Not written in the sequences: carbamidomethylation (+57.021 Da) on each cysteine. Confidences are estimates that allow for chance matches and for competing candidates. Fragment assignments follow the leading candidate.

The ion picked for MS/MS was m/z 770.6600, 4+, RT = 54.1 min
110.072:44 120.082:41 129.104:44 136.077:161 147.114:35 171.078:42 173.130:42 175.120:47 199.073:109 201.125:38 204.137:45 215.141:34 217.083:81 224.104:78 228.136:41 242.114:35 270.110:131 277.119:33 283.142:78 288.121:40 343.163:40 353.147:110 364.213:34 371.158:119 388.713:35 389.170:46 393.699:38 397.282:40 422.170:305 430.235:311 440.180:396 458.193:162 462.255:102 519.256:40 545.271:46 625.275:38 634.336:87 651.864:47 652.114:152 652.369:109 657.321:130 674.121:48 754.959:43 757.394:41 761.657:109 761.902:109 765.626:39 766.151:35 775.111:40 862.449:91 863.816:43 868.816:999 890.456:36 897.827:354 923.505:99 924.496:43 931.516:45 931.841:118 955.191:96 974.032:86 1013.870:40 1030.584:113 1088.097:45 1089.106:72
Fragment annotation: 147.114 (y1 +K), 204.137 (y2 +G), 430.235 (y4 +PE), 1030.584 (y20²⁺), 868.816 (y25³⁺), 897.827 (y26³⁺ +S), 931.516 (y27³⁺ +T), 955.191 (y28³⁺ +A), 217.083 (b2 +ES), 288.121 (b3 +A), 389.170 (b4 +T), 129.104 (y1-H2O), 199.073 (b2-H2O), 270.110 (b3-H2O), 371.158 (b4-H2O), 458.193 (b5-H2O), 766.151 (precursor-H2O⁴⁺), 173.130 (internal LS-CO), 201.125 (internal LS), 224.104 (internal SPG-H2O), 242.114 (internal SPG), 283.142 (internal PGQ), 343.163 (internal TSPG), 110.072 (imm. H), 136.077 (imm. Y)
Likeliest peptide: ESATSPGQYVLSGLQGGQAKHLLLVDPEGK - fairly confident
Elemental formula: C135H219N37O45
Calculated monoisotopic mass: 3078.5986 Da
Intensity explained: 52%
Species: Homo sapiens

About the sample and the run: The sample under study is from Homo sapiens. The digestion used trypsin. Fragmentation method: HCD.